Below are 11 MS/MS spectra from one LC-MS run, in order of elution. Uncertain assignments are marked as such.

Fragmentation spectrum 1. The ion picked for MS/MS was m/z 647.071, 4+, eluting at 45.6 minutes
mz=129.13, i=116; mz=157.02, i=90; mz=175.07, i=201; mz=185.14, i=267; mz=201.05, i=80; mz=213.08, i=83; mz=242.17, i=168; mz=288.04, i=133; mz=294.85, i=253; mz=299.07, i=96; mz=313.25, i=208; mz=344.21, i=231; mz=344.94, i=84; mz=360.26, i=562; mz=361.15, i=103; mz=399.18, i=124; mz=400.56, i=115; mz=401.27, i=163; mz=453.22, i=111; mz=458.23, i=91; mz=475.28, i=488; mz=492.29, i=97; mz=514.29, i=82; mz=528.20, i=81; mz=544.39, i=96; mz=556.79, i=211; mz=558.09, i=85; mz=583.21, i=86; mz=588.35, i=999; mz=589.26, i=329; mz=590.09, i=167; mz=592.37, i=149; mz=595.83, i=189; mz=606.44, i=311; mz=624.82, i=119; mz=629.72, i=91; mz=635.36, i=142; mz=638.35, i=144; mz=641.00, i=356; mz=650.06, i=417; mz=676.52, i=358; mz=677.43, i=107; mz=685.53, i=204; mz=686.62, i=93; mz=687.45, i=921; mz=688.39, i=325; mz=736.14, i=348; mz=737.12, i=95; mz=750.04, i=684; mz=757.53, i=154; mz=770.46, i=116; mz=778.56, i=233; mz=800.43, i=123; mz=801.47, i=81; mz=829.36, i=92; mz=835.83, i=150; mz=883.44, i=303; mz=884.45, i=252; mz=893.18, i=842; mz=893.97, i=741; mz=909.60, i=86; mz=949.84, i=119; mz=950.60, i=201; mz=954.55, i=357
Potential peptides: {"DSIHGRYPGEVSAEGN[+0.9840]DIVIDGKR": "fairly confident, 95%"}
Mods: deamidation on N16
Molecular formula: C109H173N33O40
Calculated monoisotopic mass: 2584.2518 Da
Share of listed intensity explained: 60%
Stretches of unproven order: D1-H4, G5-Y7, P8-E10, G22-R24
Peak assignments:
175.07: y1+ or a2+
294.85: y5++
344.21: y6++
360.26: y3+
361.15: y3+ iso1
453.22: b4+
458.23: y4-NH3+ or y8++
475.28: y4+
544.39: y10++
556.79: b10++
588.35: y5+
589.26: y5+ iso1
606.44: b11++
638.35: a6+
641.00: y18+++ or b12-H2O++
650.06: b12++
676.52: b13-H2O++
685.53: b13++
687.45: y6+
688.39: y6+ iso1
750.04: b14++
778.56: b15++
800.43: y7+
801.47: y7+ iso1
829.36: b7+
835.83: b16++
893.18: b17++

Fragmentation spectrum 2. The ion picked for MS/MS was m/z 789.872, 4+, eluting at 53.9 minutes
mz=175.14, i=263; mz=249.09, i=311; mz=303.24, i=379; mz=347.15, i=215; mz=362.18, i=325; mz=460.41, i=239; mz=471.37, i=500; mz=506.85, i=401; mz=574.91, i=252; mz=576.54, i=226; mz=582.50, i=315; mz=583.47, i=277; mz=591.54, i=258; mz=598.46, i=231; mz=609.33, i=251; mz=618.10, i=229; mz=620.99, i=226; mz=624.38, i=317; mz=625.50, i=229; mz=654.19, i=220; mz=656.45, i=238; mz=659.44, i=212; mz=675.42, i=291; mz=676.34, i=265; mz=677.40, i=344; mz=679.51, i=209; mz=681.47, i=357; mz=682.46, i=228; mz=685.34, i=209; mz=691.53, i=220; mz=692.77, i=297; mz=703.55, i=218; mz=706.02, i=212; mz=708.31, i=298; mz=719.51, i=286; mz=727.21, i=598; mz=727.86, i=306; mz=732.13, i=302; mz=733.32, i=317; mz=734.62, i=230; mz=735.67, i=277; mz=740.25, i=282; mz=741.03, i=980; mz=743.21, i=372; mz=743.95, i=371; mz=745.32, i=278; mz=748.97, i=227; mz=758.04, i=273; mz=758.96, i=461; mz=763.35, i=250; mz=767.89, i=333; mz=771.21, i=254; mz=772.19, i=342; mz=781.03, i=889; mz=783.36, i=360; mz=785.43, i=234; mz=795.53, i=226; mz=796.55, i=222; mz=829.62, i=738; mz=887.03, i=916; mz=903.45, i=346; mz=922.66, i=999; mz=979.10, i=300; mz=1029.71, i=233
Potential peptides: no reliable match

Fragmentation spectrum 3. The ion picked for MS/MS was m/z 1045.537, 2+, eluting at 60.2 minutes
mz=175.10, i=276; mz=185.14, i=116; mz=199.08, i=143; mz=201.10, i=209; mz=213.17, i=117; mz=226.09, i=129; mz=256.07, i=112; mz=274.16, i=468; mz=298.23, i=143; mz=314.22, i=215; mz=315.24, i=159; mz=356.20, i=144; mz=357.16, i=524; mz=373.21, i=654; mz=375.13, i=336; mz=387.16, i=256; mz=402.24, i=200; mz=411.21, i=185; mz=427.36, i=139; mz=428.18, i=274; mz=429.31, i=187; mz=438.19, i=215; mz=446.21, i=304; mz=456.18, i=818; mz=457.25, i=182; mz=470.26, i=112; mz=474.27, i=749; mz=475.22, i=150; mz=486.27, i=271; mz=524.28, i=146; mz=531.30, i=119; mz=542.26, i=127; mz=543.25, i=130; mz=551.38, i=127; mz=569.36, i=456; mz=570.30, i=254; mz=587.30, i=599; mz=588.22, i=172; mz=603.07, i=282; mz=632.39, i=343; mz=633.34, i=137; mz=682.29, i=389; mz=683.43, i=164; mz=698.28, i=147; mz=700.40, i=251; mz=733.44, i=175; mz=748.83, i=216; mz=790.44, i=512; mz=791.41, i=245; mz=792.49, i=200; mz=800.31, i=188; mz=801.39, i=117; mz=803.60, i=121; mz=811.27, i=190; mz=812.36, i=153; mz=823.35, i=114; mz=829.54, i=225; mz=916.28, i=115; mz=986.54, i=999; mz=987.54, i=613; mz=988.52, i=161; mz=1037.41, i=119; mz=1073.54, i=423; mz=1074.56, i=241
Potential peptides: no peptide assigned

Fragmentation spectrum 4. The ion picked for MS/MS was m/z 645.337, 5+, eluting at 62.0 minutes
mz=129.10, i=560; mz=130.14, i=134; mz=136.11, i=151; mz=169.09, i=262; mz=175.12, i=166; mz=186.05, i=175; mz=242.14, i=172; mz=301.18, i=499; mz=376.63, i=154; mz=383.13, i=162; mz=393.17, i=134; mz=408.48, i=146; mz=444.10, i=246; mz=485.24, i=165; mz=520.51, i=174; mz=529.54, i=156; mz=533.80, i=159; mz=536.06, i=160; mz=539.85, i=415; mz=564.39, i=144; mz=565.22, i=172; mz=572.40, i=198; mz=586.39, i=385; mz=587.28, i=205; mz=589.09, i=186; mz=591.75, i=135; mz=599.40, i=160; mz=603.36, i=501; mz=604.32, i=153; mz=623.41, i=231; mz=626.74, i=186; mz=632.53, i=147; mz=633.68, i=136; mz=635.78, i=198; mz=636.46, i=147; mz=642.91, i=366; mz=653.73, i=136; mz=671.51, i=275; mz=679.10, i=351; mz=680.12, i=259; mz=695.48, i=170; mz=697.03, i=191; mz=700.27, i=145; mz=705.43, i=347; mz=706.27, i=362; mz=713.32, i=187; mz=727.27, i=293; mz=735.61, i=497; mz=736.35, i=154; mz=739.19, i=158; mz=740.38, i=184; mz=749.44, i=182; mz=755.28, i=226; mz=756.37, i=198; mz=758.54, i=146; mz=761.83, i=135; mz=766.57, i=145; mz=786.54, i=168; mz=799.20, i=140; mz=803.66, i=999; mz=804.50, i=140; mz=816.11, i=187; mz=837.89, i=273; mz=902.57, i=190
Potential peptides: {"KTDVKPGNAMELGQM[+15.9949]PVGTIVHNVEMKPGK at M+1": "fairly confident, 85%", "KTDVKPGNAMELGQMPVGTIVHNVEM[+15.9949]KPGK at M+1": "doubtful, 10%"}
Mods: oxidation on M15
Molecular formula: C138H233N39O43S3
Calculated monoisotopic mass: 3220.6407 Da
Share of listed intensity explained: 33%
Stretches of unproven order: K1-K5, P6-E11, G13-Q14, P16-V17, G18-V21, N23-K27, P28-K30
Peak assignments, taking the likeliest candidate:
129.10: y1-H2O+
301.18: y3+
520.51: y9++
539.85: b15+++
572.40: b5+
586.39: b11++
642.91: b12++
671.51: b13++ or y6-H2O+
705.43: y13++
735.61: b14++
803.66: y15++
902.57: y8+

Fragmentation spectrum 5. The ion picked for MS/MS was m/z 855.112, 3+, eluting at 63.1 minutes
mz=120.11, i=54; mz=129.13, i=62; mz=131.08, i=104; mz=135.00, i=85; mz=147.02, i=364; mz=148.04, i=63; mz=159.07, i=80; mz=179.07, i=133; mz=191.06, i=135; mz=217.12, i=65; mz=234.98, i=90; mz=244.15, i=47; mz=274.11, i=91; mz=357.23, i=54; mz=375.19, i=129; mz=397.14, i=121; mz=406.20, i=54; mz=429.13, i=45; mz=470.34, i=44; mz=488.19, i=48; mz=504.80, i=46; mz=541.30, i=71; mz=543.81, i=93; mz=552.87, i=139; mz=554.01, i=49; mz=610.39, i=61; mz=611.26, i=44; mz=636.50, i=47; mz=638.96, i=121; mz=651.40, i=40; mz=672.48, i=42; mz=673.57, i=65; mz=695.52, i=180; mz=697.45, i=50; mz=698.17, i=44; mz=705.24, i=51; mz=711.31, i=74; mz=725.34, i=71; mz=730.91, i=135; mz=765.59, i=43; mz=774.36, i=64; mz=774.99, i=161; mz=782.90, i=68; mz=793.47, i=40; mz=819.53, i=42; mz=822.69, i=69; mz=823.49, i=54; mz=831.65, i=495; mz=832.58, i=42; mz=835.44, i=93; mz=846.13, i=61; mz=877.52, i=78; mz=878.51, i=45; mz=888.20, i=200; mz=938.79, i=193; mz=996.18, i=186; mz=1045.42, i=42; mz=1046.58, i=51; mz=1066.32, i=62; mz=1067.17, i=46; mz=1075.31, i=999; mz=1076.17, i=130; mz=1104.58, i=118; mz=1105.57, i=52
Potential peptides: {"SAQKSADTLNSAIGDARPGLQTFSK": "confident, 99%"}
Mods: none
Molecular formula: C108H179N33O39
Calculated monoisotopic mass: 2562.3038 Da
Share of listed intensity explained: 55%
Termini: one end was not made by the enzyme
Stretches of unproven order: S1-A2, Q3-K4, S5-A6, S11-A12, G14-D15, A16-R17, P18-T22, F23-S24
Peak assignments:
120.11: F immonium
129.13: y1-H2O+
131.08: a2+
147.02: y1+
159.07: b2+
191.06: y3++
217.12: y2-NH3+
397.14: b4-H2O+
638.96: y12++
695.52: y13++
774.36: y15++
831.65: y16++
877.52: y8+
878.51: y8+ iso1
888.20: y17++
938.79: y18++
996.18: y19++
1075.31: y21++
1104.58: y10+
1105.57: y10+ iso1

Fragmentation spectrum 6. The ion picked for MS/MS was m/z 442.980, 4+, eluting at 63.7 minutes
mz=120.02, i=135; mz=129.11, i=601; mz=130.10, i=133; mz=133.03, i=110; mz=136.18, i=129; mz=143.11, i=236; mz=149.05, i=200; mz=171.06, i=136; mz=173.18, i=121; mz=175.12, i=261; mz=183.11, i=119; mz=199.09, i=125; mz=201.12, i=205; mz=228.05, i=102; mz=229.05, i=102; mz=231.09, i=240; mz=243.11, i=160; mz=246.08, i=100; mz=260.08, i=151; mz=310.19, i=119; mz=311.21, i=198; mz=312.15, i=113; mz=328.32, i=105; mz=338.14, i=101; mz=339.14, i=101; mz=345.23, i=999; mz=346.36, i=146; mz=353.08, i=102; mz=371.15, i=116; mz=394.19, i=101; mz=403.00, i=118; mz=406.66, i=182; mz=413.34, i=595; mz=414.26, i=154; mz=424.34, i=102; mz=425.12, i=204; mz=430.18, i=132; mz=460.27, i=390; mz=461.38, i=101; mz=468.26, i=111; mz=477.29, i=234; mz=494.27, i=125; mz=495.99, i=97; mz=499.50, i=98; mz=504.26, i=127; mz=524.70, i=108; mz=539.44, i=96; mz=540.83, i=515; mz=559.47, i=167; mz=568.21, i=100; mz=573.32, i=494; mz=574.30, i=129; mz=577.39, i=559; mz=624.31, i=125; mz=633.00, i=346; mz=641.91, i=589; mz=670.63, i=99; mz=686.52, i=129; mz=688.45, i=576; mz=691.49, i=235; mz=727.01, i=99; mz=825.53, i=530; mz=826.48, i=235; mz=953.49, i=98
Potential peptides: {"MQGAVESLKHDLN[+0.9840]GLR": "confident, 99%"}
Mods: deamidation on N13
Molecular formula: C74H125N23O25S
Calculated monoisotopic mass: 1767.8938 Da
Share of listed intensity explained: 52%
Stretches of unproven order: M1-Q2, S7-L8, G14-L15
Peak assignments:
173.18: y3++
175.12: y1+
243.11: b2-NH3+
260.08: b2+
345.23: y3+
371.15: b4-NH3+
413.34: y7++
460.27: y4+
461.38: y4+ iso1
477.29: y8++
573.32: y5+
574.30: y5+ iso1
577.39: y10++
633.00: y11-H2O++
641.91: y11++
688.45: y6+
691.49: y12++
727.01: y13++
825.53: y7+
826.48: y7+ iso1
953.49: y8+

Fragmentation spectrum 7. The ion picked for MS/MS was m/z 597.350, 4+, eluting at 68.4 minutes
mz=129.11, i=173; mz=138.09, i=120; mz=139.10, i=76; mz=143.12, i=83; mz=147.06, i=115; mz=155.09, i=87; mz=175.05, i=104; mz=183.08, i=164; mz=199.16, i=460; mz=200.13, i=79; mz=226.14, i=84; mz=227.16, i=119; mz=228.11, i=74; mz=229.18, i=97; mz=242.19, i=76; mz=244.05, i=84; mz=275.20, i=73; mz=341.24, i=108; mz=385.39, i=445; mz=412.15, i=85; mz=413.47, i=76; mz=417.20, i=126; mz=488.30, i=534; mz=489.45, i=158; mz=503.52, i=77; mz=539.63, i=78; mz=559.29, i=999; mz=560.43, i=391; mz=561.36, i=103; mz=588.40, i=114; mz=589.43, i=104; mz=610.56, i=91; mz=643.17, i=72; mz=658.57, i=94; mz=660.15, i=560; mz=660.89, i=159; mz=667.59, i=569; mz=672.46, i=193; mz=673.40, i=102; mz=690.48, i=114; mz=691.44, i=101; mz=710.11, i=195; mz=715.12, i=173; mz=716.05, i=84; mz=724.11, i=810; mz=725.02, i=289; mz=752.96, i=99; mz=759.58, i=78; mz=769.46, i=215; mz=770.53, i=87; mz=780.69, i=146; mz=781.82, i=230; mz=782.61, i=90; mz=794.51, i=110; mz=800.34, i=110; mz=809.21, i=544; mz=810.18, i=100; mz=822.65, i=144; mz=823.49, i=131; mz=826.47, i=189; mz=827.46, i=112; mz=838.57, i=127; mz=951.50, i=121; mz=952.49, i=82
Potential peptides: {"IKHNLKGSLEVGGLLGPLAAQNR at M+1": "confident, 99%"}
Mods: none
Molecular formula: C105H181N33O30
Calculated monoisotopic mass: 2384.3652 Da
Share of listed intensity explained: 52%
Stretches of unproven order: I1-K2, H3-V11, Q21-N22
Peak assignments:
175.05: y1+
242.19: b2+
385.39: y7++
417.20: y3+
488.30: y4+
489.45: y4+ iso1
539.63: b16+++
559.29: y5+
560.43: y5+ iso1
588.40: b5-H2O+
610.56: b11++
658.57: b13-H2O++
667.59: b13++
672.46: y6+
673.40: y6+ iso1
724.11: b14++
769.46: y7+
770.53: y7+ iso1
780.69: b15++
809.21: b16++
826.47: y8+
827.46: y8+ iso1

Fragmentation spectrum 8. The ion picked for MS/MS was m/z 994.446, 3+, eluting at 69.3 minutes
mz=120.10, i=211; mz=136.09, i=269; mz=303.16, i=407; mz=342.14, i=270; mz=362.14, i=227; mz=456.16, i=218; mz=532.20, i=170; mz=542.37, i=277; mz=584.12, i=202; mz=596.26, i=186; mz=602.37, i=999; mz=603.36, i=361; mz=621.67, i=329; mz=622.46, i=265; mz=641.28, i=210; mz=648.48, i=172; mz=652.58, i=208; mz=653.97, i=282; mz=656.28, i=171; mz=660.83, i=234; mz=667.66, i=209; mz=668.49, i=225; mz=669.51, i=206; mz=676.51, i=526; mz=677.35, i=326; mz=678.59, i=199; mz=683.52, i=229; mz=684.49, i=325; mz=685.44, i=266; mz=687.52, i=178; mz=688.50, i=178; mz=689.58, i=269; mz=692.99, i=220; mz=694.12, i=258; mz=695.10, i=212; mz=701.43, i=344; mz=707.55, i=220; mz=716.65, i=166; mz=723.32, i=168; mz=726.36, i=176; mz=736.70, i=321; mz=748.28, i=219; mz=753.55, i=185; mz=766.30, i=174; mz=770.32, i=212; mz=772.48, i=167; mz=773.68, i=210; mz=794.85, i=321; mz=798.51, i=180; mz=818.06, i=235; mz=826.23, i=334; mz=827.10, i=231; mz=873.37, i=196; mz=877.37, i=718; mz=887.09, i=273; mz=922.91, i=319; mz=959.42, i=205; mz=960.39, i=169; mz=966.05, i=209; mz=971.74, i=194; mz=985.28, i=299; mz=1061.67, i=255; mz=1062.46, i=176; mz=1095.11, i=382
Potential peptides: {"TPYMYSTYEAPTFGEPEDEAVPSDRK at M+1": "fairly confident, 90%"}
Mods: none
Molecular formula: C132H190N30O47S
Calculated monoisotopic mass: 2979.3120 Da
Share of listed intensity explained: 21%
Stretches of unproven order: T1-Y3, M4-Y5, S6-E9, A10-E19, P22-D24, R25-K26
Peak assignments:
120.10: F immonium
136.09: Y immonium
303.16: y2+
362.14: b3+
602.37: y5+
603.36: y5+ iso1
656.28: b5+
701.43: y6+
772.48: y7+
922.91: y17++

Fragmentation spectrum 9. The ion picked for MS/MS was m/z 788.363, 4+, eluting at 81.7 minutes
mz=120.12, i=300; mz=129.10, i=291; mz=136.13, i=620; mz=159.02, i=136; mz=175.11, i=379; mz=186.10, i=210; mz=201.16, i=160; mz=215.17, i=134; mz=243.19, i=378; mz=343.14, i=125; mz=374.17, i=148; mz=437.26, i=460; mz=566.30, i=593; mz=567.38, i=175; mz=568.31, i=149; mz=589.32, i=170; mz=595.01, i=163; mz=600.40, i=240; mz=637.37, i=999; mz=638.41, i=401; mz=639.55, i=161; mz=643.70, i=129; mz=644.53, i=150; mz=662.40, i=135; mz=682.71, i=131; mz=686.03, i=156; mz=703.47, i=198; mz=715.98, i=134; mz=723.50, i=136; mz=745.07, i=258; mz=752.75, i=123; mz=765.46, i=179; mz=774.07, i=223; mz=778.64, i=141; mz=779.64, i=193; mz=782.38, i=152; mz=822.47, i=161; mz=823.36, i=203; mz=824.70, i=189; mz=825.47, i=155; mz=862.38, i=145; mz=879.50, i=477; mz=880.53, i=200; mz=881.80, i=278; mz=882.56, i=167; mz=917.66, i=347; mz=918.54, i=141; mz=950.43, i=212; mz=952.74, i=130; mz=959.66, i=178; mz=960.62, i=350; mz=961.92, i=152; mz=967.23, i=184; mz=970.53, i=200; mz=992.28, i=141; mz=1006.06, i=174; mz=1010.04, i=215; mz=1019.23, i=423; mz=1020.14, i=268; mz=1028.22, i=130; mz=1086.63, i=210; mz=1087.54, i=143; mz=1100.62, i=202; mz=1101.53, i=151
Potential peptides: {"ELYGHPMAALFGYSHM[+15.9949]TGGYAGGQAEYVR at M+1": "fairly confident, 95%"}
Mods: oxidation on M16
Molecular formula: C141H201N37O42S2
Calculated monoisotopic mass: 3148.4171 Da
Share of listed intensity explained: 52%
Stretches of unproven order: E1-L2, Y3-H5, P6-A9, L10-F11, Y13-T17, Y27-V28
Peak assignments:
120.12: F immonium
136.13: Y immonium
175.11: y1+
215.17: a2+
243.19: b2+
437.26: y3+
566.30: y4+
567.38: y4+ iso1
600.40: b5+
637.37: y5+
638.41: y5+ iso1
644.53: b12++
765.46: y6+
822.47: y7+
862.38: b25+++ or y8-NH3+
879.50: y8+
880.53: y8+ iso1
950.43: y9+
960.62: y18++
961.92: b17++
970.53: b9+
1010.04: b19-H2O++
1019.23: b19++
1100.62: b20++

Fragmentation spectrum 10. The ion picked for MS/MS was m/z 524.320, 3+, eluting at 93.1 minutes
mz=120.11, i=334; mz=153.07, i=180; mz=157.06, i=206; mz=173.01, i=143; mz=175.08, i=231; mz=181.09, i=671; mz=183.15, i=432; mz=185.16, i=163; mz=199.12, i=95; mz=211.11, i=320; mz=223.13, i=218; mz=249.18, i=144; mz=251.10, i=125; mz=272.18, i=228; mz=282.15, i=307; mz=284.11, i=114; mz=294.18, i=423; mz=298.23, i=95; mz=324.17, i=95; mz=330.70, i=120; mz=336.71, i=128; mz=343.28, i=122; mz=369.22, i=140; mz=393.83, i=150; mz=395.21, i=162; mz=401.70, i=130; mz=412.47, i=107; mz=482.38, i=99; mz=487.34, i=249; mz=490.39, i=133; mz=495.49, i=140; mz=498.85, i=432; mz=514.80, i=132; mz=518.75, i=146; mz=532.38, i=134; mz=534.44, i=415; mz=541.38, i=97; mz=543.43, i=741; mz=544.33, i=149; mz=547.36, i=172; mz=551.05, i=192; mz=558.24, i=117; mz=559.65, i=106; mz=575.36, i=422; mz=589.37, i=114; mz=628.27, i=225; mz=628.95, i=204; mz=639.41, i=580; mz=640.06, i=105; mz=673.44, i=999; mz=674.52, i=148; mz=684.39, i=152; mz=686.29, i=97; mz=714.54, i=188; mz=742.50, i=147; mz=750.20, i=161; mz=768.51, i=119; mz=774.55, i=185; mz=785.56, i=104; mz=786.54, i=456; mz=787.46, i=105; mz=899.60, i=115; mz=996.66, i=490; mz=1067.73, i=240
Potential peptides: {"[+43.0058]-HLPIAPLLGEAIKR": "fairly confident, 85%"}
Mods: carbamylation on the N-terminus
Molecular formula: C72H123N21O18
Calculated monoisotopic mass: 1569.9355 Da
Share of listed intensity explained: 46%
Stretches of unproven order: P3-I4, G9-E10, A11-K13
Peak assignments:
153.07: a1+
175.08: y1+
181.09: b1+
294.18: b2+
336.71: b6++
487.34: y4+
498.85: y9++
534.44: y10++
547.36: a5+
575.36: b5+
639.41: y12++
673.44: y6+
674.52: y6+ iso1
785.56: b7+
786.54: y7+
787.46: y7+ iso1
899.60: y8+
996.66: y9+
1067.73: y10+

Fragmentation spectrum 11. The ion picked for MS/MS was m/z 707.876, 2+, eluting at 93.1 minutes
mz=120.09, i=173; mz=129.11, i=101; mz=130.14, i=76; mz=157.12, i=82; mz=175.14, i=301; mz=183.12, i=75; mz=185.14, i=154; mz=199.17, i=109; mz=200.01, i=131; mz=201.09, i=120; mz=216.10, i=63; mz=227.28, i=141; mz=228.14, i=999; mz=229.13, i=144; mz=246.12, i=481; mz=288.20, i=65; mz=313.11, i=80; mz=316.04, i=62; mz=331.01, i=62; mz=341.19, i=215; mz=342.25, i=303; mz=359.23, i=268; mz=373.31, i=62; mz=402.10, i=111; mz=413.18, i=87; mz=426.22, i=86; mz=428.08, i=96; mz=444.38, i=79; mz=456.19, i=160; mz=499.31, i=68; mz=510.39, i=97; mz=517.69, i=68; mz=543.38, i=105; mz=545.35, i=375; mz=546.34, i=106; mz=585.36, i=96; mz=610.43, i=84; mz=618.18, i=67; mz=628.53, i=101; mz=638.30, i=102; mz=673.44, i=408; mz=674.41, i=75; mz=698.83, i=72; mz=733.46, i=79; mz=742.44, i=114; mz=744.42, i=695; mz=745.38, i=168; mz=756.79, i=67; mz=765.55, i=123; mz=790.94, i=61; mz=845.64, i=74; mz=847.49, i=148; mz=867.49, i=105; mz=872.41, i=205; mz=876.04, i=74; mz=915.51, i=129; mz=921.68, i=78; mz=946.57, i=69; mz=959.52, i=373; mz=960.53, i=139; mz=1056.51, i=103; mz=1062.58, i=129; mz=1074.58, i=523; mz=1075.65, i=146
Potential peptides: {"[+43.0058]-AILDSQAQWLAR": "fairly confident, 85%"}
Mods: carbamylation on the N-terminus
Molecular formula: C62H99N19O19
Calculated monoisotopic mass: 1413.7365 Da
Share of listed intensity explained: 64%
Stretches of unproven order: A1-I2
Peak assignments:
157.12: y1-H2O+
175.14: y1+
200.01: a2+
228.14: b2+
246.12: y2+
313.11: a3+
341.19: b3+
342.25: y3-NH3+
359.23: y3+
456.19: b4+
543.38: b5+
545.35: y4+
546.34: y4+ iso1
673.44: y5+
674.41: y5+ iso1
698.83: parent-H2O++
742.44: b7+
744.42: y6+
745.38: y6+ iso1
872.41: y7+
959.52: y8+
960.53: y8+ iso1
1056.51: b9+
1074.58: y9+
1075.65: y9+ iso1

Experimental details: Organisms in this study: Rhizobium sp. Leaf68 and Sphingomonas sp. Leaf257. The enzyme used for digestion was trypsin. The instrument was Orbitrap Fusion, and the fragmentation method was HCD. Fragments were measured at unit resolution, so match them within 0.5 m/z.